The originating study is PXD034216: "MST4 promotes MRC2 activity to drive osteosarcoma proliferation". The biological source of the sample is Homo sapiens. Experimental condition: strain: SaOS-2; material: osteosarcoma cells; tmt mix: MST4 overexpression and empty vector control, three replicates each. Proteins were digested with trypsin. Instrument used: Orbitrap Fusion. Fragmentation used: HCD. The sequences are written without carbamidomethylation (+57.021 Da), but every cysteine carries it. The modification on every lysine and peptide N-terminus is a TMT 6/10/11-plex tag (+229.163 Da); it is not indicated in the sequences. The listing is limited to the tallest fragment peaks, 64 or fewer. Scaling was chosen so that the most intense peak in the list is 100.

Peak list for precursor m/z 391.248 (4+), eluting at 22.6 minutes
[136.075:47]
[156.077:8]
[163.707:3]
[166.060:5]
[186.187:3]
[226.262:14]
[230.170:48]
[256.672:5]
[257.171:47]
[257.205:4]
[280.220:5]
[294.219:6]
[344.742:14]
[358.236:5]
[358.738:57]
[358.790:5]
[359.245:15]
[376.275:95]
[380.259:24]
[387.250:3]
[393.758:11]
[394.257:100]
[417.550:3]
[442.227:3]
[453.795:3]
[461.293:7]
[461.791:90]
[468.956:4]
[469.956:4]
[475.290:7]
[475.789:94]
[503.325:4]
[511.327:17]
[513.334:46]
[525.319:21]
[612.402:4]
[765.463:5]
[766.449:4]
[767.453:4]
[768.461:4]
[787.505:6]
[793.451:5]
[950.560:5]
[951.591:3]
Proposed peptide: KEAYVHK [confident]
Modifications: only the fixed ones
Molecular formula: C64[13C]12H123N14[15N]3O17
Calculated mass: 1560.9596 Da
Intensity explained: 69%
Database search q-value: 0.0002
Measured neutral mass: 1560.963 Da
Residues whose order the peaks leave open: none
Fragment assignments: 136.075 Y immonium, 230.170 intact tag, 257.171 y2++, 294.219 b1++, 358.738 b2++, 359.245 y1-NH3, 376.275 y1, 394.257 b3++, 475.789 b4++, 513.334 y2, 525.319 b5++, 612.402 y3, 787.505 b3, 950.560 b4